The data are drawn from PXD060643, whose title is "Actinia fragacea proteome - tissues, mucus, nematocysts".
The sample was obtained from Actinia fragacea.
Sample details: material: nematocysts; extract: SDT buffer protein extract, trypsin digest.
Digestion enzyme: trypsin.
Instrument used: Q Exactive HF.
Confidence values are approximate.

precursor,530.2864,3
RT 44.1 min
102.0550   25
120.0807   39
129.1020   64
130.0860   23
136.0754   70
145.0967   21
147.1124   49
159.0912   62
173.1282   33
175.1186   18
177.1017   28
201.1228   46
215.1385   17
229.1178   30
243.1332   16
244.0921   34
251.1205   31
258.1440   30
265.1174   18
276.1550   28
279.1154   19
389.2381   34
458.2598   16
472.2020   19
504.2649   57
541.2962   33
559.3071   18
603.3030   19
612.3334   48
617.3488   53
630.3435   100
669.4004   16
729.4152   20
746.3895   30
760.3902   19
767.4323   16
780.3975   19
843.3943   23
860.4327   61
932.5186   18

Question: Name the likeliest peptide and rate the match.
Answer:
1) KTDLTAVNELDLEK	0.99

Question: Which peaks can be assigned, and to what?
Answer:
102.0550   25 [immonium E]
120.0807   39 [?]
129.1020   64 [y1-H2O]
130.0860   23 [y1-NH3]
136.0754   70 [?]
145.0967   21 [?]
147.1124   49 [y1]
159.0912   62 [?]
173.1282   33 [?]
175.1186   18 [?]
177.1017   28 [?]
201.1228   46 [int DL-CO]
215.1385   17 [int LT]
229.1178   30 [int DL]
243.1332   16 [int EL]
244.0921   34 [int NE]
251.1205   31 [?]
258.1440   30 [y2-H2O]
265.1174   18 [?]
276.1550   28 [y2]
279.1154   19 [?]
389.2381   34 [y3]
458.2598   16 [b4]
472.2020   19 [int NELD]
504.2649   57 [y4]
541.2962   33 [b5-H2O]
559.3071   18 [b5]
603.3030   19 [?]
612.3334   48 [b6-H2O]
617.3488   53 [y5]
630.3435   100 [b6]
669.4004   16 [?]
729.4152   20 [b7]
746.3895   30 [y6]
760.3902   19 [?]
767.4323   16 [?]
780.3975   19 [?]
843.3943   23 [?]
860.4327   61 [y7]
932.5186   18 [?]